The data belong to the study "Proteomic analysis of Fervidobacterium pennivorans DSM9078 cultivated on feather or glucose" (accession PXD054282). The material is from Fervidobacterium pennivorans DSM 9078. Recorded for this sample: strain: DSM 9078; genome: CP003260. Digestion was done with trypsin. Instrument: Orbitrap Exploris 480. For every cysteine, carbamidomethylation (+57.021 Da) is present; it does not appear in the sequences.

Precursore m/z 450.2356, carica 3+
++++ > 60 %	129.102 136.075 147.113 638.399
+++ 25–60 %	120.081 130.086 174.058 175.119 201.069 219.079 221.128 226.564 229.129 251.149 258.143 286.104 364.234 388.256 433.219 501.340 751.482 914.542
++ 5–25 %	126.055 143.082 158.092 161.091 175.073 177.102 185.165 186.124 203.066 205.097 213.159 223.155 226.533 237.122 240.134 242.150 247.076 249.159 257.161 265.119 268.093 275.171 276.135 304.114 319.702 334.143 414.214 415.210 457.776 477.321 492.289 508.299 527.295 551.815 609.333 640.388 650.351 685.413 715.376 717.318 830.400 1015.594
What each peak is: 129.102 -> y(1)-H2O, 130.086 -> y(1)-NH3, 136.075 -> Y immonium, 147.113 -> y(1), 219.079 -> a(2), 247.076 -> b(2), 257.161 -> y(2)-H2O, 258.143 -> y(2)-NH3, 275.171 -> y(2), 286.104 -> int DST-H2O, 304.114 -> int DST, 319.702 -> y(5)++, 364.234 -> int LHI, 388.256 -> y(3), 414.214 -> int YLH, 457.776 -> y(7)++, 477.321 -> int LHIL, 492.289 -> int HILQ, 501.340 -> y(4), 508.299 -> y(8)++, 527.295 -> int YLHI, 551.815 -> y(9)++, 609.333 -> y(10)++, 638.399 -> y(5), 751.482 -> y(6), 914.542 -> y(7), 1015.594 -> y(8)
Possible peptides:
#1 MDSTYLHILQK 99%
Modifications: none
Share of listed intensity explained: 53%
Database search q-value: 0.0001
Observed mass: 1347.685 Da